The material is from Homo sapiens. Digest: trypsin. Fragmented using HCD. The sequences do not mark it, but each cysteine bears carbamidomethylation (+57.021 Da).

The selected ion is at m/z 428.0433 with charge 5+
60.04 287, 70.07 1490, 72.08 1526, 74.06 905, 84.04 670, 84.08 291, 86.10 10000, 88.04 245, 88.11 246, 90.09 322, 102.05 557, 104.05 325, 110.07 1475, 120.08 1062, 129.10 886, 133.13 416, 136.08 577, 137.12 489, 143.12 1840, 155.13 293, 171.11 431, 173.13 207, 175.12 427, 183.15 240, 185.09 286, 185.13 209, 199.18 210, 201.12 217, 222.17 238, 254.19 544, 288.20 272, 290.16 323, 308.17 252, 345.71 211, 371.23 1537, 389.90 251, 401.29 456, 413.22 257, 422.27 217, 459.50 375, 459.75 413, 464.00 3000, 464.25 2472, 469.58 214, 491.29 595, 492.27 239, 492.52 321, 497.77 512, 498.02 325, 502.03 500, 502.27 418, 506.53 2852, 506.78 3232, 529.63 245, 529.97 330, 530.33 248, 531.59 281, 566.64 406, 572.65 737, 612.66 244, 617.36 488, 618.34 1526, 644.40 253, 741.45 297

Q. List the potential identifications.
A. LGIHEDSQNRKKLSELLR - very strong

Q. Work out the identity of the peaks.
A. 175.12 -> y1, 288.20 -> y2, 401.29 -> y3, 530.33 -> y4, 617.36 -> y5, 491.29 -> y12+++, 529.63 -> y13+++, 572.65 -> y14+++, 618.34 -> y15+++, 171.11 -> b2, 469.58 -> b12+++, 143.12 -> a2, 308.17 -> GIH internal, 60.04 -> immonium S, 84.04 -> immonium E-H2O, 84.08 -> immonium K-NH3, 86.10 -> immonium L/I, 88.04 -> immonium D, 102.05 -> immonium E, 110.07 -> immonium H, 529.97 -> y13+++ isotope

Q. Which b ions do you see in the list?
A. b2 and b12.

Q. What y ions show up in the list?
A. y1, y2, y3, y4, y5, y12, y13, y14 and y15.

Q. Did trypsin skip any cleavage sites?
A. It contains 3, located after R10, K11 and K12.